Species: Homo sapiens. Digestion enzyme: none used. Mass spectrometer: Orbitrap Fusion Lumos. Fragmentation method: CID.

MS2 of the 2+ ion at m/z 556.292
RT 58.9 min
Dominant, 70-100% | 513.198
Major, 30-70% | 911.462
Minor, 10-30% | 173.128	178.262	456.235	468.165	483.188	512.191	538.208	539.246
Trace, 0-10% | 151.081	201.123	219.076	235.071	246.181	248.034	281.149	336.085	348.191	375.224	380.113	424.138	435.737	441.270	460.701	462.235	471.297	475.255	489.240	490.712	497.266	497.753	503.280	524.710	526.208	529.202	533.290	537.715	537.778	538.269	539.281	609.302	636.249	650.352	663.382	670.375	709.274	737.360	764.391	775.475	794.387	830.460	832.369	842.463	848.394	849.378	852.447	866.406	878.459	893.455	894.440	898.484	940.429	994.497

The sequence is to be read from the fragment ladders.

In neutral form, the 2+ precursor at m/z 556.292 has a mass of 1110.569 Da.

Starting from water plus a proton (19.018), the y series reads from the C-terminus:
y2 246.181: +227.163 = a mass that would fit K + V
y3 375.224: +129.043 = E
y4 503.280: +128.056 = Q
y5 650.352: +147.072 = F
y6 764.391: +114.039 = N
y7 911.462: +147.071 = F
What remains between the final y ion and the whole peptide (MH+)? 200.11 = a mass that would fit L/I + S, or T + V

The b series is read from the N-terminus and starts from a proton (1.007):
b2 201.123: +200.116 = a mass that would fit L/I + S, or T + V
b3 348.191: +147.068 = F
b4 462.235: +114.044 = N
b5 609.302: +147.067 = F
b6 737.360: +128.058 = Q
b7 866.406: +129.046 = E
b8 994.497: +128.091 = K
Spacing between the final b ion and MH+ minus water: 99.07 = V

Sequence with mass gaps: (200.116 Da)FNFQEKV.

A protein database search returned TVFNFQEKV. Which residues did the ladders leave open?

200.116: TV, 200.116 by calculation
Its calculated mass is 1110.571 Da, and the precursor gives 1110.569.

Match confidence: 0.99
Fragment ions: 173.128 a2; 201.123 b2; 246.181 y2; 348.191 b3; 375.224 y3; 456.235 y7 2+; 462.235 b4; 489.240 b8-NH3 2+; 497.753 b8 2+; 503.280 y4; 609.302 b5; 650.352 y5; 737.360 b6; 764.391 y6; 848.394 b7-H2O; 849.378 b7-NH3; 866.406 b7; 893.455 y7-H2O; 894.440 y7-NH3; 911.462 y7; 994.497 b8